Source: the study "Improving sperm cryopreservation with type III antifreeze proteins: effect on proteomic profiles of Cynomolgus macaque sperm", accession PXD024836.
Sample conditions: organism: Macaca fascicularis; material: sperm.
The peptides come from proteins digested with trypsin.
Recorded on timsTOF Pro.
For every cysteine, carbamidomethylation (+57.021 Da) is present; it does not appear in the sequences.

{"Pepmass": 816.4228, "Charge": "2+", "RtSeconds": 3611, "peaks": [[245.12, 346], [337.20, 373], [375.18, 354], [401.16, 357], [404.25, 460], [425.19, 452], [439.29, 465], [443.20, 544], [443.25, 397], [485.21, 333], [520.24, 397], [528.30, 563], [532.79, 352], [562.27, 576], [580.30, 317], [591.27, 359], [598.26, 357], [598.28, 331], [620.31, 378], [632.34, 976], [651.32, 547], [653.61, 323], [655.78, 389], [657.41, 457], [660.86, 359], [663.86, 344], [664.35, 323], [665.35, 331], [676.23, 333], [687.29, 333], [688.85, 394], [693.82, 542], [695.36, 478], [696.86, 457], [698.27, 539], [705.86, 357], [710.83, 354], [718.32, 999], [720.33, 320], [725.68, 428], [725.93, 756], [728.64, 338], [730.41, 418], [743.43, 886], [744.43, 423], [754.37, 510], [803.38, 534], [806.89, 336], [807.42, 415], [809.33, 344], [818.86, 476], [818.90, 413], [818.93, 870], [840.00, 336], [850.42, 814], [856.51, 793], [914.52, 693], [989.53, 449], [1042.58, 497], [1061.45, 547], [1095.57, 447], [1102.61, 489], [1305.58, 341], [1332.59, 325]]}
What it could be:
  GFTHFQPAQLTTVGK (65%)
What each peak is: 404.25 (y(4)), 425.19 (b(4)-H2O), 443.20 (b(4)), 663.86 (y(12)(2+)), 705.86 (b(13)-H2O(2+)), 718.32 (b(6)), 807.42 (parent-H2O(2+)), 914.52 (y(9)), 1042.58 (y(10))